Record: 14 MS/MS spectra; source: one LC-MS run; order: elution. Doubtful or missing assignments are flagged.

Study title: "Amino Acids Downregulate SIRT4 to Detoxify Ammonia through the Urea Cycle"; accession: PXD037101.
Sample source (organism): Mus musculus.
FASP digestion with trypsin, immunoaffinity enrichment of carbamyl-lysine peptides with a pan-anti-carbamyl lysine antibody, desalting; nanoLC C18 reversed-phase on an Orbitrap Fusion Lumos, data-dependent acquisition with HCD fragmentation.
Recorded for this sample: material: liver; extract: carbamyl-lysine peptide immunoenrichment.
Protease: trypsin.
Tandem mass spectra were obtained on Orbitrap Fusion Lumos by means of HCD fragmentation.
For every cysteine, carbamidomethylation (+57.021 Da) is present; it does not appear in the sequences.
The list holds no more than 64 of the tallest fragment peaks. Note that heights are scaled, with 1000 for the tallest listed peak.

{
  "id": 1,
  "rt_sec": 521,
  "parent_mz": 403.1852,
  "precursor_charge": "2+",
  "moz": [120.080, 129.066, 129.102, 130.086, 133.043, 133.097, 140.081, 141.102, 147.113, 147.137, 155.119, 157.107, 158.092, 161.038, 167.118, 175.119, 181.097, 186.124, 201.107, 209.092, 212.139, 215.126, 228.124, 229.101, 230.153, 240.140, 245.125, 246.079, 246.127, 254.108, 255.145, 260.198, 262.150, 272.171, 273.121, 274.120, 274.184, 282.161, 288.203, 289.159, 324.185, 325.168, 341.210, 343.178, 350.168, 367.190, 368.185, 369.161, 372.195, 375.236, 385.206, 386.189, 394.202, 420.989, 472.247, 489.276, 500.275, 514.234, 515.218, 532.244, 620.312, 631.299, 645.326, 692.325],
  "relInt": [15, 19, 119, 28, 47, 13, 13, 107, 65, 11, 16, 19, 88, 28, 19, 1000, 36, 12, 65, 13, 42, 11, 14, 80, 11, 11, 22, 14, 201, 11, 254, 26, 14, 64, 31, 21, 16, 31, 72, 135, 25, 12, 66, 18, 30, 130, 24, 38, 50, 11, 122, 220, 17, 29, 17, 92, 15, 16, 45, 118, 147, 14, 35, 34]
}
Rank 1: CIGDANR
Reliability: 0.40
Lower-ranked matches: none of these (0.60)
Annotation: 175.119 y1+ +R; 289.159 y2+ +N; 532.244 y5+ +GDA; 645.326 y6+ +I; 274.120 b2+ +CI; 157.107 y1-H2O+; 158.092 y1-NH3+; 514.234 y5-H2O+; 515.218 y5-NH3+; 133.043 a1+; 246.127 a2+

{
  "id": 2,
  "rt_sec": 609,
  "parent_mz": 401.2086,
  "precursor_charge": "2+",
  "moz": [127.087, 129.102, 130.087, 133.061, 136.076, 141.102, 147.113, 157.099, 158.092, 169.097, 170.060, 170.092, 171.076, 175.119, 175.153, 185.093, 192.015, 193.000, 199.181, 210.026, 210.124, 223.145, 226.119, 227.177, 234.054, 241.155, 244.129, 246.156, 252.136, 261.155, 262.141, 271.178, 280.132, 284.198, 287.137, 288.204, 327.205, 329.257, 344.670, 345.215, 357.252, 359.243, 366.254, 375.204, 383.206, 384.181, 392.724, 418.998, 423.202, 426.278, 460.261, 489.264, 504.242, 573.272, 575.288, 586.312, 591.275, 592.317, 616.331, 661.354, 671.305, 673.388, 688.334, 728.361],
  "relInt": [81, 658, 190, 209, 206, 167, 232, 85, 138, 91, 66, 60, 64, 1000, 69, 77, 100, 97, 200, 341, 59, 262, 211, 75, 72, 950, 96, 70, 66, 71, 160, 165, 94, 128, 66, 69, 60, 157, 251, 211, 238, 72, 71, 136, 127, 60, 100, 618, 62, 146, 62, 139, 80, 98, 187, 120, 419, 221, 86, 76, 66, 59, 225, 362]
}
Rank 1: IPSENNK
Reliability: 0.95
Taxon: Mus musculus
Order not shown by the fragments: none
Annotation: 147.113 y1+ +K; 261.155 y2+ +N; 375.204 y3+ +N; 504.242 y4+ +E; 591.275 y5+ +S; 688.334 y6+ +P; 344.670 y6++; 129.102 y1-H2O+; 130.087 y1-NH3+; 244.129 y2-NH3+; 573.272 y5-H2O+; 287.137 y5-H2O++; 671.305 y6-NH3+

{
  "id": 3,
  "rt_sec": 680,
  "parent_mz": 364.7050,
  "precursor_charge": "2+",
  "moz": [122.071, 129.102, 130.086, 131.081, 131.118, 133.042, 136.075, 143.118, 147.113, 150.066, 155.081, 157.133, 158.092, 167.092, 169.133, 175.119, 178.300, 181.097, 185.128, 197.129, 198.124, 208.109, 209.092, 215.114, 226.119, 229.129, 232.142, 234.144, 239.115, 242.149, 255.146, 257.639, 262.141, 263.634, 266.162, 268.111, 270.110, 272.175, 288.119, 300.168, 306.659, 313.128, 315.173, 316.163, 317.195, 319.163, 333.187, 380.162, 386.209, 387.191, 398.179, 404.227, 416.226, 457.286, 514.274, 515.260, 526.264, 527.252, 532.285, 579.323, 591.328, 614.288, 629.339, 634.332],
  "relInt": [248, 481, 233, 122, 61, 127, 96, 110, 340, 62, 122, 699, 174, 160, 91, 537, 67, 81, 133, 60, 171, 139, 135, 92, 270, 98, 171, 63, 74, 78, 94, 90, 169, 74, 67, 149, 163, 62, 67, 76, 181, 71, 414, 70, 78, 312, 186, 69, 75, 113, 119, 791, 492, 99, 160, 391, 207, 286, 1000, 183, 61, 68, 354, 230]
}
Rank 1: VPQATGR
Reliability: 0.98
Taxon: Mus musculus
Order not shown by the fragments: none
Annotation: 175.119 y1+ +R; 232.142 y2+ +G; 333.187 y3+ +T; 404.227 y4+ +A; 532.285 y5+ +Q; 629.339 y6+ +P; 315.173 y6++; 197.129 b2+ +VP; 158.092 y1-NH3+; 215.114 y2-NH3+; 316.163 y3-NH3+; 514.274 y5-H2O+; 515.260 y5-NH3+; 257.639 y5-H2O++; 306.659 y6-NH3++; 169.133 a2+

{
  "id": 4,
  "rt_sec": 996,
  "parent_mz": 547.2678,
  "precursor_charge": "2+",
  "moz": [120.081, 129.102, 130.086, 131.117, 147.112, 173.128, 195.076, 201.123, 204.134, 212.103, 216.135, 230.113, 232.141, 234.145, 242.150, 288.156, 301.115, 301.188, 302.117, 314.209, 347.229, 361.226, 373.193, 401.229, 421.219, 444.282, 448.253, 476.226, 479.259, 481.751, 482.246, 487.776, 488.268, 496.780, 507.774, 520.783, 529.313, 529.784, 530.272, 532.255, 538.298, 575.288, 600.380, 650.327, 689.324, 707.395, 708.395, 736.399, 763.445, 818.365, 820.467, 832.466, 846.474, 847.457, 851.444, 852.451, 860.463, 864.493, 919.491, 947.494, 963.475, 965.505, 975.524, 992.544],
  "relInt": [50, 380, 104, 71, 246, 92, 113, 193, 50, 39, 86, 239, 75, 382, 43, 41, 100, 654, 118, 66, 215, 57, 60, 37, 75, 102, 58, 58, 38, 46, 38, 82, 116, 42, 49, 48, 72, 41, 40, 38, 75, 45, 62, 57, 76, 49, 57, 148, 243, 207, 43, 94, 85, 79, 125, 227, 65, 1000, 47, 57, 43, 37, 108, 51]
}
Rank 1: not identified

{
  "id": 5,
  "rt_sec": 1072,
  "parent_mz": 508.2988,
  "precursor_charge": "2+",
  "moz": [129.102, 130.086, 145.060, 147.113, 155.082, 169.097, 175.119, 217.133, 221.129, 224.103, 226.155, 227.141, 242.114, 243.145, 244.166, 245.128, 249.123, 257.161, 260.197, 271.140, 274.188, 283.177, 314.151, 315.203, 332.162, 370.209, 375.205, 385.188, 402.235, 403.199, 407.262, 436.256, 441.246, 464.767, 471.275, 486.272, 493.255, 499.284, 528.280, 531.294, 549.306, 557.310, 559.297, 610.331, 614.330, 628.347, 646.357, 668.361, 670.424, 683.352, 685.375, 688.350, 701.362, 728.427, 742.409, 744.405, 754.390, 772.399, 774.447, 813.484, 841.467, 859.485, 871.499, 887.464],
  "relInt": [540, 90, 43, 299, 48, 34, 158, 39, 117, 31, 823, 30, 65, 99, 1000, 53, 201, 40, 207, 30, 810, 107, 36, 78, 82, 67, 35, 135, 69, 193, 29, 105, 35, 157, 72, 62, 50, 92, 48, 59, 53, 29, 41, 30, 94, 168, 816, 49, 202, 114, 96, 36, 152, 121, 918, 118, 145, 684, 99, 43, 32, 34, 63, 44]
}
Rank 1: none found

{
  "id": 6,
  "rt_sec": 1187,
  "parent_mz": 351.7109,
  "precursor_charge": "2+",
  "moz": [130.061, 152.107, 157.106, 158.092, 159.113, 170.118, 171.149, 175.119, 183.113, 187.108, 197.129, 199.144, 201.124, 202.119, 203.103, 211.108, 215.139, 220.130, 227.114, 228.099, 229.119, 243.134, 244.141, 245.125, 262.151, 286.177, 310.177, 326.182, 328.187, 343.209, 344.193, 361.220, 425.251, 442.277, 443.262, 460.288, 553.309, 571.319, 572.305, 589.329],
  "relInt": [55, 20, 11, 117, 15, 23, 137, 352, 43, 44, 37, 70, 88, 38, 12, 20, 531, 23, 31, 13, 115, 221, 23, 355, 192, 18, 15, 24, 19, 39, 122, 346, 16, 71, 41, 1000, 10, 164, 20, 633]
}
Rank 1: none found

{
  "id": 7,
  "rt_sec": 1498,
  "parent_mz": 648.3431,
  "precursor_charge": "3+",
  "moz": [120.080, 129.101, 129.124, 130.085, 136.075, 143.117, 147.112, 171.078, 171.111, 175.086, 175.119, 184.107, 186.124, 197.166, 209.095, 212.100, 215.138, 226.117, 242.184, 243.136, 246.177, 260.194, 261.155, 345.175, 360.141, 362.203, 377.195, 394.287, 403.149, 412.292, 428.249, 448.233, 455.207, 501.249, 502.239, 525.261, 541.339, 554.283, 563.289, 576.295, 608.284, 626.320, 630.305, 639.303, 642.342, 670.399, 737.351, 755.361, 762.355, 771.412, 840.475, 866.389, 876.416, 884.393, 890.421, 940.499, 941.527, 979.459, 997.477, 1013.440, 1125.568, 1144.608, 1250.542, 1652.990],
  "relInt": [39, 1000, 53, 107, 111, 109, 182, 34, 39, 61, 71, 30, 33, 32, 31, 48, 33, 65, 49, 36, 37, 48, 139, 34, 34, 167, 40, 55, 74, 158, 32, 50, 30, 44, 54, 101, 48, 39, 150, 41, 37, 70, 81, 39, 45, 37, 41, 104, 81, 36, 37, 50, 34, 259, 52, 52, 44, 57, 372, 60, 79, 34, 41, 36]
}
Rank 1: unassigned

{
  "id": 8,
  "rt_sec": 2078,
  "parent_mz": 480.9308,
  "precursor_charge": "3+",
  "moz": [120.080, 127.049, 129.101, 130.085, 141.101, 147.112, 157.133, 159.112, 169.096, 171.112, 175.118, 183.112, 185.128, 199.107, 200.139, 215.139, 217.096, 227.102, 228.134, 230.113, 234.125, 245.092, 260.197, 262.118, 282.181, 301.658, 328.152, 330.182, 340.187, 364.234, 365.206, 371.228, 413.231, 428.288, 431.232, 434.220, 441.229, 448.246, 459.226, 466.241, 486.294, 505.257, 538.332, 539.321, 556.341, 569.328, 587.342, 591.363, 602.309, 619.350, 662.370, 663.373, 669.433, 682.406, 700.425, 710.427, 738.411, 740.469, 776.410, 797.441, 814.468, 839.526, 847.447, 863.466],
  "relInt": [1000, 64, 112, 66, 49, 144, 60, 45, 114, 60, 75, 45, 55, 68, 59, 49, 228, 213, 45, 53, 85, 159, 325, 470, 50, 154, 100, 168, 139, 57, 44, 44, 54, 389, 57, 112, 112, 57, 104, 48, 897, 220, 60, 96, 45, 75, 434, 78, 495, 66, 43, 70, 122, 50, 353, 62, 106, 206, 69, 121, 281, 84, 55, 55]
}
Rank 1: ILHGLGFTPAMQR
Reliability: 0.85
Lower-ranked matches: none of these (0.15)
Taxon: Mus musculus
Order not shown by the fragments: I1-H3, G4-G6, F7-T8, M11-Q12
Annotation: 175.118 y1+ +R; 434.220 y3+ +MQ; 505.257 y4+ +A; 602.309 y5+ +P; 301.658 y5++; 364.234 b3+ +ILH; 591.363 b6+ +GLG; 228.134 internal GLG; 120.080 Imm-F

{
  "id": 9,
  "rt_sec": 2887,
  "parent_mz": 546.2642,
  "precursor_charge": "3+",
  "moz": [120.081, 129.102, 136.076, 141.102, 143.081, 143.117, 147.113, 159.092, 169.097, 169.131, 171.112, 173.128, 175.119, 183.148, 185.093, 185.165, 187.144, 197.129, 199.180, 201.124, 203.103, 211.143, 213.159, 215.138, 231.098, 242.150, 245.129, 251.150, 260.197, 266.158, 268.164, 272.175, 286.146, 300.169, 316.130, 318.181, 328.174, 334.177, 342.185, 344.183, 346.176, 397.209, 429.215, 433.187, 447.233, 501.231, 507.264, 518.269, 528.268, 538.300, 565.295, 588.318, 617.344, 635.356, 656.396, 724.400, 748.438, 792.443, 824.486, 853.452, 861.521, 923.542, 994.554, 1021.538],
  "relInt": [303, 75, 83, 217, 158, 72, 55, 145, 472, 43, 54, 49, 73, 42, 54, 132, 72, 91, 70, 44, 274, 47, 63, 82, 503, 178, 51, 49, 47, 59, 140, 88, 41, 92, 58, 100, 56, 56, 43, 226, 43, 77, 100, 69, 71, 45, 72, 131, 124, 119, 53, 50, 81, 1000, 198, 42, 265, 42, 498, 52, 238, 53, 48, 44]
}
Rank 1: none found

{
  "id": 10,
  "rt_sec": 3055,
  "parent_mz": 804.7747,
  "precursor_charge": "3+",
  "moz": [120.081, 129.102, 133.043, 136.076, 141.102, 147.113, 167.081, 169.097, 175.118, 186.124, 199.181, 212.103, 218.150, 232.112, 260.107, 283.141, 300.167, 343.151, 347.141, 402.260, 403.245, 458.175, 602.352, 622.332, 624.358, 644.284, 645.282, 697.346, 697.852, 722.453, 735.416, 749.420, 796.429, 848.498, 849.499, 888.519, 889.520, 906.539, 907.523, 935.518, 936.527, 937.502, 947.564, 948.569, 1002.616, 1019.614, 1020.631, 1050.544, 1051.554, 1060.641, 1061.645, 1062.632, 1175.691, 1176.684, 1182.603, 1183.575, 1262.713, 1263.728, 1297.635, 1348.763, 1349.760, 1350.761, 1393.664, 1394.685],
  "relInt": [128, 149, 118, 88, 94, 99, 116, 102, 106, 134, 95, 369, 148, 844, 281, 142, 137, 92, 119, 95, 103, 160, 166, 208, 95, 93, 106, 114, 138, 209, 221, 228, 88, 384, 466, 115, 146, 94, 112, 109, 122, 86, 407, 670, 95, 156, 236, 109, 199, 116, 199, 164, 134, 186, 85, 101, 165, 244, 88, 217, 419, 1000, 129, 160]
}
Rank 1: no reliable match

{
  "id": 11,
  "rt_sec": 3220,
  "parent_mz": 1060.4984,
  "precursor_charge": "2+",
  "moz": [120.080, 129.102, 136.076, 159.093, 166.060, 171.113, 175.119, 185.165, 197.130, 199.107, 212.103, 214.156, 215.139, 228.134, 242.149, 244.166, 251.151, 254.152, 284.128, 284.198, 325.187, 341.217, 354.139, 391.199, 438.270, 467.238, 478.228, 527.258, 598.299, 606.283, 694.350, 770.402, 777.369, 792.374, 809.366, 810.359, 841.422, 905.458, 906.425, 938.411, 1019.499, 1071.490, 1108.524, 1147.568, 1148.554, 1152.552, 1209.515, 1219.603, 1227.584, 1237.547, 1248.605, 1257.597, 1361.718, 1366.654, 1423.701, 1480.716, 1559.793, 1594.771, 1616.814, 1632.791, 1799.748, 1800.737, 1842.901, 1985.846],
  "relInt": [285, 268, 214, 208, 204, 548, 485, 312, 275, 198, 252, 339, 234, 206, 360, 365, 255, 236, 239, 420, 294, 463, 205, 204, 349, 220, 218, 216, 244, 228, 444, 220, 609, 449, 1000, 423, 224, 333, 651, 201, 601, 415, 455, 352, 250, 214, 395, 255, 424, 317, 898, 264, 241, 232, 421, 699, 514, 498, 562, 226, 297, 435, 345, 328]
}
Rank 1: unassigned

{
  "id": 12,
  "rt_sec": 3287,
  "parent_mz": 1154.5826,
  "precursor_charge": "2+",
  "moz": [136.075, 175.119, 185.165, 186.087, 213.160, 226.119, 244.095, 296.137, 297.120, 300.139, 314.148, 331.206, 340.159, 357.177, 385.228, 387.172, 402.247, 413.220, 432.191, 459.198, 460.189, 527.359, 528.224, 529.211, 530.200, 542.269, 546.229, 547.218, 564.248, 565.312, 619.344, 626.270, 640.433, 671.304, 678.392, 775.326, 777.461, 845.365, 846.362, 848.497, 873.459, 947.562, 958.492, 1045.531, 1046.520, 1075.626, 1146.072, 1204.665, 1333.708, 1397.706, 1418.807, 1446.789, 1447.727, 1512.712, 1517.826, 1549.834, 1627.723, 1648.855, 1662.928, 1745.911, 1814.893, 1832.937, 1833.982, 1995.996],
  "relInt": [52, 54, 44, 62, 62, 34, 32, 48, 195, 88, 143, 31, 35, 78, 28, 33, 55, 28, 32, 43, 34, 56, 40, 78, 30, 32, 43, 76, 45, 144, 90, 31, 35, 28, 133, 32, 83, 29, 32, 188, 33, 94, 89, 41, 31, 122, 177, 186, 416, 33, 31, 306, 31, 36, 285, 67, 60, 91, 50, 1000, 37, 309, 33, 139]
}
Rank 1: no confident match

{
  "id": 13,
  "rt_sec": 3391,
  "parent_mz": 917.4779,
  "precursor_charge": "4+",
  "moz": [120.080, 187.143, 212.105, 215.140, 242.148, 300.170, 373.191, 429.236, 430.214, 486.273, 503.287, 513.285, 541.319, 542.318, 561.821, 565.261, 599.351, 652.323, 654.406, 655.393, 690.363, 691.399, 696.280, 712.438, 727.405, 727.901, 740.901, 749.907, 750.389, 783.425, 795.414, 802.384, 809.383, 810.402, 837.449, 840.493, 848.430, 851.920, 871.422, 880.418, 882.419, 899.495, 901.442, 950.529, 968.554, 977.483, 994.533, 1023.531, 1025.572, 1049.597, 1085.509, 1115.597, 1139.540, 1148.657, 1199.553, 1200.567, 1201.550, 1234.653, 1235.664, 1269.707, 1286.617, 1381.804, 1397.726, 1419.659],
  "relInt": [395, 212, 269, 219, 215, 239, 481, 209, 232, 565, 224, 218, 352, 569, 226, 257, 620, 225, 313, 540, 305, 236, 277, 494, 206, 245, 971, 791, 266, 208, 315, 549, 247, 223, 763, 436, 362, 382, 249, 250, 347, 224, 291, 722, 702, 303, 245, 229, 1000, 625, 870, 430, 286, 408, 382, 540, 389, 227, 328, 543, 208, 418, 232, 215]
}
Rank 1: unassigned

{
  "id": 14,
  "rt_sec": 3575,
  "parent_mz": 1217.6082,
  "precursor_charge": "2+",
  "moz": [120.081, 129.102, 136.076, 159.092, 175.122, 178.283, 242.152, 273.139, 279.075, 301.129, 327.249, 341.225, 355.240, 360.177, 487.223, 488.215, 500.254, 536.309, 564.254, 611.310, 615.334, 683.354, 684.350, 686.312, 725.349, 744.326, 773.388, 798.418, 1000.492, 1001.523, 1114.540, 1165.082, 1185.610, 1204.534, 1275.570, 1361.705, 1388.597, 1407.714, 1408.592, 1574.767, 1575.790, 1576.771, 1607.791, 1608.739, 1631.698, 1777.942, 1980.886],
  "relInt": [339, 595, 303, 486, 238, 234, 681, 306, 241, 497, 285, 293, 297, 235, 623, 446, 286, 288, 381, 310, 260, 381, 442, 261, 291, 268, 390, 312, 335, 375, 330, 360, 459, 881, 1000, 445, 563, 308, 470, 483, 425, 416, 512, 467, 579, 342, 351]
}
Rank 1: none found